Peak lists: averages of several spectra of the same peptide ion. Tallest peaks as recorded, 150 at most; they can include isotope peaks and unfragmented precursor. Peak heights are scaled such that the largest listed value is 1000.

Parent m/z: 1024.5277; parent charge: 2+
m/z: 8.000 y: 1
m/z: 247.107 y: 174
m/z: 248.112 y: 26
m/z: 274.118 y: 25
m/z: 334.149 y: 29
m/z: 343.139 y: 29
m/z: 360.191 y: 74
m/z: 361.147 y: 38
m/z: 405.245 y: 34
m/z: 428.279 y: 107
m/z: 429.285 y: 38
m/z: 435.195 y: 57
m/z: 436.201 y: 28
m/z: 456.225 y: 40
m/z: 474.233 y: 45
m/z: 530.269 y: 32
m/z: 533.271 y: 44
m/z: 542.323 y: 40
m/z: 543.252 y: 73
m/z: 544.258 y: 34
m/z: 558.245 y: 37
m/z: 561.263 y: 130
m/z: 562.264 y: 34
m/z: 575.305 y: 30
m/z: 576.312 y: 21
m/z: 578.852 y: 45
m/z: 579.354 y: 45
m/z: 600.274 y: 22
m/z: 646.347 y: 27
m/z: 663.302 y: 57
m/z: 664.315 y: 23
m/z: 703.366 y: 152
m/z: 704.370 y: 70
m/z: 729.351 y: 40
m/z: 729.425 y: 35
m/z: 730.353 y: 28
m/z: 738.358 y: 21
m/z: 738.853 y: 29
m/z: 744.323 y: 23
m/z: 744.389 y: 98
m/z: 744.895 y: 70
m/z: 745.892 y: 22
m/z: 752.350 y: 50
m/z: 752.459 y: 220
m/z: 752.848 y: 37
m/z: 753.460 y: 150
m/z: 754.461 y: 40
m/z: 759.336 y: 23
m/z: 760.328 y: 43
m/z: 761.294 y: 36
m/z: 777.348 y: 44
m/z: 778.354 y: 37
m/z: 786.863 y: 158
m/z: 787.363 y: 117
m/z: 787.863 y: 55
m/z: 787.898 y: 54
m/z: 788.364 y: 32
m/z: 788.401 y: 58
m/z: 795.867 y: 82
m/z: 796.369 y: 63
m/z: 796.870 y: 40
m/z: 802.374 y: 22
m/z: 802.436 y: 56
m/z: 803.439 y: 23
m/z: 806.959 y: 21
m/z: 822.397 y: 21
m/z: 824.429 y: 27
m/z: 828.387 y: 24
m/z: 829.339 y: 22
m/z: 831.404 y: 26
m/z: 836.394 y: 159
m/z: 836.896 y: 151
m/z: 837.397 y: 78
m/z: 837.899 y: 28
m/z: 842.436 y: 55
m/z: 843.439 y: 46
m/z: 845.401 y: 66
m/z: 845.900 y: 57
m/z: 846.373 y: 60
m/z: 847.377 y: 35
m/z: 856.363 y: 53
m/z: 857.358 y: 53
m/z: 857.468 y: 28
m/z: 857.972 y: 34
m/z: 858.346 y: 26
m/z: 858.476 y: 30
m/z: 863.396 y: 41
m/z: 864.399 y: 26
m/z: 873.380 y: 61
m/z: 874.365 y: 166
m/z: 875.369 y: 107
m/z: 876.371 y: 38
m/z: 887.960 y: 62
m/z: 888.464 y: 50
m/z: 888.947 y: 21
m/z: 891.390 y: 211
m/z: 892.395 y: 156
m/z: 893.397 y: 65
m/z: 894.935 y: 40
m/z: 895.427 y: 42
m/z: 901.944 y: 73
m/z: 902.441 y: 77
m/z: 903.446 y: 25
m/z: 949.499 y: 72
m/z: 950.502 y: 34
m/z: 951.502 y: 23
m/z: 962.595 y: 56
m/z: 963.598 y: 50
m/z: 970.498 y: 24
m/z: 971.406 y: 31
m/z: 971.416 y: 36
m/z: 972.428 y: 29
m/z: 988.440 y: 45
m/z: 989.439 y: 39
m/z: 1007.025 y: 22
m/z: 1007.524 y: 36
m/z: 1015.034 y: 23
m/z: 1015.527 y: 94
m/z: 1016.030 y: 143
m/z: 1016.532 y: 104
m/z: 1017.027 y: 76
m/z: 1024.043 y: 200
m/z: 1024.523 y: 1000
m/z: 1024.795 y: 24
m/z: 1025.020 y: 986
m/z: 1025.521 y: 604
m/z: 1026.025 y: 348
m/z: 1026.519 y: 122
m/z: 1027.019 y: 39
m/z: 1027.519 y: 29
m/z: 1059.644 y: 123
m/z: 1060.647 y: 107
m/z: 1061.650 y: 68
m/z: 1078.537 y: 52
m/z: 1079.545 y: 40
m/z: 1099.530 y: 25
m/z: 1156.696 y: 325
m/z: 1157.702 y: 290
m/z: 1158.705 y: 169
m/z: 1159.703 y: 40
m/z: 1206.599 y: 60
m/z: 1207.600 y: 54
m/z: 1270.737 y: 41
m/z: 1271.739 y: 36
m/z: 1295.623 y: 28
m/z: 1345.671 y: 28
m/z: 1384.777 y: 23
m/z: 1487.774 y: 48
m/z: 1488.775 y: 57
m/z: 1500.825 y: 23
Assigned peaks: y5 (575.305), y6 +A (646.347), y7 +G (703.366), y8 +V (802.436), y9 +F (949.499), y10 +E (1078.537), y11 +Q (1206.599), y14 +PAL (1487.774), y14++ (744.389), y15++ +S (787.898), y17++ +SL (887.960), b2 +LC(+57.02) (274.118), b3 +S (361.147), b4 +L (474.233), b5 +S (561.263), b7 +PA (729.351), b8 +L (842.436), b9 +Q (970.498), b10 +E (1099.530), b12 +FV (1345.671), b3-H2O (343.139), b4-H2O (456.225), b5-H2O (543.252), b8-H2O (824.429), a5 (533.271), precursor-H2O++ (1015.527), precursor++ (1024.523), b5-H2O 13C (544.258), b5 13C (562.264), y5 13C (576.312), y7 13C (704.370), b7 13C (730.353), y14++ 13C (744.895), y15++ 13C (788.401), y8 13C (803.439), b8 13C (843.439), y17++ 13C (888.464), y9 13C (950.502), y9 13C2 (951.502), precursor-H2O++ 13C (1016.030), precursor-H2O++ 13C2 (1016.532), precursor-H2O++ 13C3 (1017.027), precursor++ 13C (1025.020), precursor++ 13C2 (1025.521), precursor++ 13C3 (1026.025), y10 13C (1079.545), y11 13C (1207.600), y14 13C (1488.775)
Putative peptide: LC(+57.02)SLSPALQEFVGASELAR (very strong)
Formula: C89H146N24O29S
Calculated monoisotopic mass: 2047.0408 Da
Share of listed intensity explained: 45%
Backbone bonds with an ion: 12 of 18

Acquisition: Material from Zea mays was analysed. MS/MS fragmentation: CID.